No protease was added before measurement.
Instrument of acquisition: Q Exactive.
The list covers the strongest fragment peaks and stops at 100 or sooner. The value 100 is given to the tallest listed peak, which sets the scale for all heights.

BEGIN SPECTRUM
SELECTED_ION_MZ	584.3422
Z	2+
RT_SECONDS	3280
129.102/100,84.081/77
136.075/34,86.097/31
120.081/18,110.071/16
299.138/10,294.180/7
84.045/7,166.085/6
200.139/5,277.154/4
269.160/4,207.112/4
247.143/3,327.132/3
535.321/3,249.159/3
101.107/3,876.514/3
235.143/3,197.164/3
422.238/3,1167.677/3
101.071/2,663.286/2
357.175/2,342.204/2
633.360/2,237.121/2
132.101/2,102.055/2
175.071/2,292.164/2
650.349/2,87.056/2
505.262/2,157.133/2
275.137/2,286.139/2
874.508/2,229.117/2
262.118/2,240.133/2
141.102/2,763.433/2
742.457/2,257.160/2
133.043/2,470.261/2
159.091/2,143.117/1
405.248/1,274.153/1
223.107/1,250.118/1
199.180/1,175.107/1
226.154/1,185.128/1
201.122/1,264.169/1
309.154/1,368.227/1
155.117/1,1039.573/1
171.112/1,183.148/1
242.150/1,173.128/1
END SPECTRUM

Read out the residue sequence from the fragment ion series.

The precursor at m/z 584.3422, charge 2+, has a neutral mass of 1166.670 Da.

y series from the C-terminal end, starting value H2O + H+ (19.018):
y1 166.085: +147.067 = F
y2 294.180: +128.095 = K
y? 422.238: +128.058 = possibly Q, or A + G
y? 535.321: +113.083 = L/I
y? 650.349: +115.028 = D
y? 763.433: +113.084 = L/I
y? 876.514: +113.081 = L/I
y? 1039.573: +163.059 = Y
Delta (MH+ - last y): 128.10 = K

Reading the b ions from the N-terminus, with a proton (1.007) as the start:
b2 292.164: +291.157 = possibly K + Y
b3 405.248: +113.084 = L/I
b5 633.360: +228.112 = possibly D + L/I, or E + V, or M + P
b? 874.508: +241.148 = possibly L/I + Q
Remaining mass between the last b ion and MH+ - H2O: 275.16 = possibly F + K

Reading, N- to C-terminus: KYLLDL{128.058}KF (unresolved stretches are given as masses). L is written for L/I.

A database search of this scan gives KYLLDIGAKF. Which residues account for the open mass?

128.058: GA, 128.059 by calculation
Calculated mass 1166.670 Da; observed 1166.670 Da.

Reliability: very strong
Matched peaks:
mz,ion
84.081,immonium K-NH3
86.097,immonium L/I
101.107,a1
120.081,immonium F
136.075,immonium Y
166.085,y1
242.150,internal IGA
257.160,internal GAK
264.169,a2
274.153,b2-H2O
275.137,b2-NH3
277.154,y2-NH3
286.139,internal DIG
292.164,b2
294.180,y2
357.175,internal DIGA
405.248,b3
422.238,y4
505.262,internal YLLD
535.321,y5
633.360,b5
650.349,y6
763.433,y7
874.508,b8
876.514,y8
1039.573,y9
1167.677,precursor